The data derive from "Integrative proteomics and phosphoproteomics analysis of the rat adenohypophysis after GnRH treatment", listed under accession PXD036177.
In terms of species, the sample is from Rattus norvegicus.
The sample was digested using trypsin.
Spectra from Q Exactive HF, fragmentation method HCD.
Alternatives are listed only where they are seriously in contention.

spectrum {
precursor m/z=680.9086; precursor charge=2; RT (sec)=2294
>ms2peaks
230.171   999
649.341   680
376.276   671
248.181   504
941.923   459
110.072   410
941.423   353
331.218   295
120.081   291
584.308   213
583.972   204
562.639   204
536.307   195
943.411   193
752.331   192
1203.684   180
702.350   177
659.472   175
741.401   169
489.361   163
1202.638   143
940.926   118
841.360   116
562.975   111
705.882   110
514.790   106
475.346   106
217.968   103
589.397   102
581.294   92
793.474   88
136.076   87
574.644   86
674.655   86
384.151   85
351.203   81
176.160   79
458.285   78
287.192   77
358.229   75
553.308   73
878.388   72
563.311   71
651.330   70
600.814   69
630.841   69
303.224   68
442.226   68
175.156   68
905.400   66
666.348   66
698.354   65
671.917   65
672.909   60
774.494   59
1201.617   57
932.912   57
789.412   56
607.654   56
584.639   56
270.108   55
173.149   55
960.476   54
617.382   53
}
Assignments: [(376.276, "y1 +K[+229.1629]"), (489.361, "y2 +L"), (659.472, "y4 +VA"), (774.494, "y5 +D"), (458.285, "b2 +[+229.1629]-VE"), (702.350, "b4 +ED"), (230.171, "cleaved tag")]
Plausible peptides:
* [+229.1629]-VEEDVALK[+229.1629], 90%
Mods: a TMT 6/10/11-plex tag on the N-terminus and a TMT 6/10/11-plex tag on K8
Chemical formula: C55[13C]8H107N11[15N]2O19
Theoretical neutral mass: 1359.8015 Da
Precursor error: +0.8 ppm
Matched intensity: 23%
Source protein: Serine/threonine-protein phosphatase (Ppp3cc, E2CWF0)
Location: 52-59
Order not shown by the fragments: V1-E2, V5-A6